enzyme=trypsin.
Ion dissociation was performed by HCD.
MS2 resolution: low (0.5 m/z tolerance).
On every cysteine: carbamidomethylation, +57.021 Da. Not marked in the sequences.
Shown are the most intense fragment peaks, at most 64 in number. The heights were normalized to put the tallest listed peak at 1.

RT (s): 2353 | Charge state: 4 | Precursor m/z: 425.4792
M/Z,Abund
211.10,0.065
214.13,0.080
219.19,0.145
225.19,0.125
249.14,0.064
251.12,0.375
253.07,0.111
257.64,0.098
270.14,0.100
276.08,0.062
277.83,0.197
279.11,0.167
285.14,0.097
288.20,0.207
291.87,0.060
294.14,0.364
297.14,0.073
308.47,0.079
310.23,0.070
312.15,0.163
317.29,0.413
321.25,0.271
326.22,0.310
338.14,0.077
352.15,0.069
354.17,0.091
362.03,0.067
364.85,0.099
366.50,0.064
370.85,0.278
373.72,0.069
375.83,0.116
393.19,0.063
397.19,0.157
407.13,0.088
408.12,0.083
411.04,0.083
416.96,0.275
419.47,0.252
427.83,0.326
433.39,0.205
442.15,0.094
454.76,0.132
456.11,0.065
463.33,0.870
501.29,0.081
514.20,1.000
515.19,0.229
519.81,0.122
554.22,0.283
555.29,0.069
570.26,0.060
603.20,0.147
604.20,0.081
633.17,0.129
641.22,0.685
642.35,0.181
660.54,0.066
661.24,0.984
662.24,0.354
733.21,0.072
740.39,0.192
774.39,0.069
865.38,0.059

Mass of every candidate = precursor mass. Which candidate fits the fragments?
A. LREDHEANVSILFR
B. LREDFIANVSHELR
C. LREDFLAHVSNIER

B. The b and y ion matches total 5 for A, 18 for B and 10 for C.

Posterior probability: 0.99
Fragment ions: 288.20: y2 +LR, 554.22: y4 +HE, 641.22: y5 +S, 321.25: y5 2+, 740.39: y6 +V, 370.85: y6 2+, 427.83: y7 2+ +N, 463.33: y8 2+ +A, 519.81: y9 2+ +I, 270.14: b2 +LR, 514.20: b4 +ED, 257.64: b4 2+, 661.24: b5 +F, 774.39: b6 +I, 253.07: b2-NH3, 515.19: b4 iso1, 555.29: y4 iso1, 642.35: y5 iso1, 662.24: b5 iso1